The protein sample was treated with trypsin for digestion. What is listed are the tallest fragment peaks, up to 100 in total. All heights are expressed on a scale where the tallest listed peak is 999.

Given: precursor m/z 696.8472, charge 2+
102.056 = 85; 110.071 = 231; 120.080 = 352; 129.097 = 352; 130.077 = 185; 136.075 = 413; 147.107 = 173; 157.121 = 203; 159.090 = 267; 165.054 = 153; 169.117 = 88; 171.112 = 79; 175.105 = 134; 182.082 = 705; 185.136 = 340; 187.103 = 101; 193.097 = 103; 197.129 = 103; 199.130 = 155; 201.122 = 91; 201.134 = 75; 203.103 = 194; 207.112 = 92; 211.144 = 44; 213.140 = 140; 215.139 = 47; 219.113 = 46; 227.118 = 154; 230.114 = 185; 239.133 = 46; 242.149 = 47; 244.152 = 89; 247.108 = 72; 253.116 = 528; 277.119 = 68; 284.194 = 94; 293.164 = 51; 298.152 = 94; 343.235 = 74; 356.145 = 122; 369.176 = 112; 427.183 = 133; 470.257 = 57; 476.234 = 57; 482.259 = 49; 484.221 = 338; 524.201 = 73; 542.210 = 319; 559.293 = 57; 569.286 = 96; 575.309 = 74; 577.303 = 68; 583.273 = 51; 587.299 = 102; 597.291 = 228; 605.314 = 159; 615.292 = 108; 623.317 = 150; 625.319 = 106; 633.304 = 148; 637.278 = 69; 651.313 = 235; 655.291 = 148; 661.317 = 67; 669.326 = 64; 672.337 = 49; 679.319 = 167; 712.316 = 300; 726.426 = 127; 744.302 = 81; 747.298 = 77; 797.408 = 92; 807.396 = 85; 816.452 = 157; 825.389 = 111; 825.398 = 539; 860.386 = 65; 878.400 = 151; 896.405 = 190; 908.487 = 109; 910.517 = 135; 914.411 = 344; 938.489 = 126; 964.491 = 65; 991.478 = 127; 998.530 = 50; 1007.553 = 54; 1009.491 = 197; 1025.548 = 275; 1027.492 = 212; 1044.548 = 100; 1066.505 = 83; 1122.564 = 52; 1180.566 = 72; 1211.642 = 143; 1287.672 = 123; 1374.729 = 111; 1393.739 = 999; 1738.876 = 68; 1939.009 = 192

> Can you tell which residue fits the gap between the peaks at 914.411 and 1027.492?
Observed difference: 113.081. Matching residue: leucine or isoleucine (L/I). Residue mass: 113.084.

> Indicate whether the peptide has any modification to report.
No.

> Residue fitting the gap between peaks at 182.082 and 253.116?
The peaks are 71.034 apart, matching alanine (A) with residue mass 71.037.

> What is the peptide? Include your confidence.
TTPEEADIGLIAY (confidence 0.99)

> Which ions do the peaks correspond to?
mz,ion
182.082,y1
253.116,y2
964.491,y9
203.103,b2
744.302,b7
914.411,b9
1027.492,b10
896.405,b9-H2O
1009.491,b10-H2O
1122.564,b11-H2O
175.105,a2
284.194,int IGL
356.145,int PEE
427.183,int PEEA
542.210,int PEEAD
655.291,int PEEADI
102.056,immonium E
136.075,immonium Y

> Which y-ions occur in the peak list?
y1, y2 and y9.

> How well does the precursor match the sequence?
From the calculated m/z, 696.8483, an error of -1.6 ppm follows.